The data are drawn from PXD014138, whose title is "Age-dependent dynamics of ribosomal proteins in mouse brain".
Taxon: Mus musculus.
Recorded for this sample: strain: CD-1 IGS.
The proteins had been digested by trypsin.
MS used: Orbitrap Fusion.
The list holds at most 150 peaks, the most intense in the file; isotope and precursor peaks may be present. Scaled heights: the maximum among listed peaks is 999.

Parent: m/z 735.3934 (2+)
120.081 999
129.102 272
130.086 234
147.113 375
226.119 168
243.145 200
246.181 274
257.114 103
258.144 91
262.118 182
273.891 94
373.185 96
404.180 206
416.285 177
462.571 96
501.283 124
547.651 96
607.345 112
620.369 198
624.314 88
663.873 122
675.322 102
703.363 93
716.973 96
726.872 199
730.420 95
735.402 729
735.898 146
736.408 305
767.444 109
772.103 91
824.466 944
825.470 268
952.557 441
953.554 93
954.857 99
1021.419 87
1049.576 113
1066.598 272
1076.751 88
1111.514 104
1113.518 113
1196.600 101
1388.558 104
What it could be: {"[Formyl]-DIFNKGFGFGLVK": 0.90}
Modifications: formylation on the N-terminus
Bond coverage: 11 of 12
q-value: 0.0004
Protein match: Non-selective voltage-gated ion channel VDAC2 (Vdac2, Q60930)
Organism: Mus musculus
Precursor neutral mass: 1468.772 Da
Residues the ladder does not order: G8-F9
Marked peaks:
| m/z | ion |
|---|---|
| 120.081 | immonium F |
| 129.102 | y1-H2O |
| 130.086 | y1-NH3 |
| 147.113 | y1 |
| 243.145 | int(NK) |
| 246.181 | y2 |
| 257.114 | b2 |
| 262.118 | int(FN) |
| 404.180 | b3 |
| 416.285 | y4 |
| 607.345 | y11^2+ |
| 620.369 | y6 |
| 663.873 | y12^2+ |
| 726.872 | prec-NH3^2+ |
| 767.444 | y7 |
| 824.466 | y8 |
| 825.470 | y8 iso1 |
| 952.557 | y9 |
| 953.554 | y9 iso1 |
| 1049.576 | y10-NH3 |
| 1066.598 | y10 |
| 1111.514 | b10 |